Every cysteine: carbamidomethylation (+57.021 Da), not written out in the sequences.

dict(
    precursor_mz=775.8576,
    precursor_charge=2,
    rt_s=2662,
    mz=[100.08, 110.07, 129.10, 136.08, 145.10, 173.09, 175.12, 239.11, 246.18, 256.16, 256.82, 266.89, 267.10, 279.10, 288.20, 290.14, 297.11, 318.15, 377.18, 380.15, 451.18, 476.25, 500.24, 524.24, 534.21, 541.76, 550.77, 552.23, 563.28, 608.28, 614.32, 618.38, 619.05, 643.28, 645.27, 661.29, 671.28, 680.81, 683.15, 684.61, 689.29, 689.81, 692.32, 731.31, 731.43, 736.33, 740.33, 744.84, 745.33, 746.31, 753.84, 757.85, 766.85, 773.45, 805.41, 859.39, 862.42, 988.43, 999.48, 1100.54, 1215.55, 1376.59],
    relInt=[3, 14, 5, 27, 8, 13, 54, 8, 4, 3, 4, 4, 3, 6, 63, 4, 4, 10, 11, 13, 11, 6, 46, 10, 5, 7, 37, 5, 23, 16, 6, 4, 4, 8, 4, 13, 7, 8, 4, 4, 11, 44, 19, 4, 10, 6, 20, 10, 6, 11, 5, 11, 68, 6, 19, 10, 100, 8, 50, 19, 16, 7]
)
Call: ATYDTHGLESVSDR
ID confidence: 99%
Mods: none
Molecular formula: C64H99N19O26
Measured neutral mass: 1549.701 Da
Order not fixed by the main ion series: none
Ion assignments: 110.07 imm. H | 136.08 imm. Y | 145.10 a2 | 173.09 b2 | 175.12 y1 | 239.11 int(TH) | 279.10 int(YD) | 290.14 y2 | 318.15 b3-18 | 377.18 y3 | 380.15 int(TYD) | 451.18 b4 | 476.25 y4 | 500.24 y9^2 | 534.21 b5-18 | 541.76 y10-18^2 | 550.77 y10^2 | 552.23 b5 | 563.28 y5 | 608.28 y11^2 | 661.29 a6 | 671.28 b6-18 | 680.81 y12-18^2 | 689.29 b6 | 689.81 y12^2 | 692.32 y6 | 740.33 y13^2 | 746.31 b7 | 766.85 p-18^2 | 805.41 y7 | 859.39 b8 | 862.42 y8 | 988.43 b9 | 999.48 y9 | 1100.54 y10 | 1215.55 y11 | 1376.59 b13

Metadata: The origin of the sample is Marchantia polymorpha. Sample conditions: run type: fraction series; material: thallus with rhizoids; pooled conditions: Tak-1, Tak-2, Mpfer-1, Mpmri-1; extract: strong cation exchange fractionation; fraction: SCX fraction 7. The protein sample was treated with trypsin for digestion. The measurements used Q Exactive Plus as the mass spectrometer and HCD for fragmentation.